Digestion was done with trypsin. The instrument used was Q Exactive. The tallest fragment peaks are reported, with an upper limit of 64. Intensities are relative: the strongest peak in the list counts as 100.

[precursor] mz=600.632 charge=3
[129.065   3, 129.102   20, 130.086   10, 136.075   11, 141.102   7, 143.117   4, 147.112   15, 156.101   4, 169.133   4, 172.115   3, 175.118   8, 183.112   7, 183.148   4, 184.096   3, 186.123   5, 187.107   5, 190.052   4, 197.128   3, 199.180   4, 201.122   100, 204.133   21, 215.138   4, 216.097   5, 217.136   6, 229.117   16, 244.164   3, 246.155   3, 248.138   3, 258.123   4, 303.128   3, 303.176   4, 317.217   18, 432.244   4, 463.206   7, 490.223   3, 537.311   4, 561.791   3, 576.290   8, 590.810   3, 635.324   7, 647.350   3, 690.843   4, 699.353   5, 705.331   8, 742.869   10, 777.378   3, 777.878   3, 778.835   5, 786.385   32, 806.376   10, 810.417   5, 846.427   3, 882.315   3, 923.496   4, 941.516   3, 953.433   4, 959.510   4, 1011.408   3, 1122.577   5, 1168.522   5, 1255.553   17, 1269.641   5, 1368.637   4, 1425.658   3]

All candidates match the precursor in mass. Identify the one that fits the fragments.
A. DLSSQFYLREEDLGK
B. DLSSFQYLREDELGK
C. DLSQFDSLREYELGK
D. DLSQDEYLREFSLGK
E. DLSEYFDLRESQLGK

Result: A, DLSSQFYLREEDLGK. Match counts for b and y ions: 15 for A, 11 for B, 6 for C, 6 for D and 6 for E.

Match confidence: confident
Fragment matches: {"147.112": "y1", "204.133": "y2", "317.217": "y3", "432.244": "y4", "846.427": "y7", "959.510": "y8", "1122.577": "y9", "561.791": "y9 2+", "1269.641": "y10", "635.324": "y10 2+", "699.353": "y11 2+", "742.869": "y12 2+", "786.385": "y13 2+", "229.117": "b2", "1368.637": "b11", "129.102": "y1-H2O", "130.086": "y1-NH3", "186.123": "y2-H2O", "187.107": "y2-NH3", "690.843": "y11-NH3 2+", "777.378": "y13-H2O 2+", "777.878": "y13-NH3 2+", "201.122": "a2", "216.097": "internal-SQ", "303.128": "internal-SSQ", "136.075": "immonium Y"}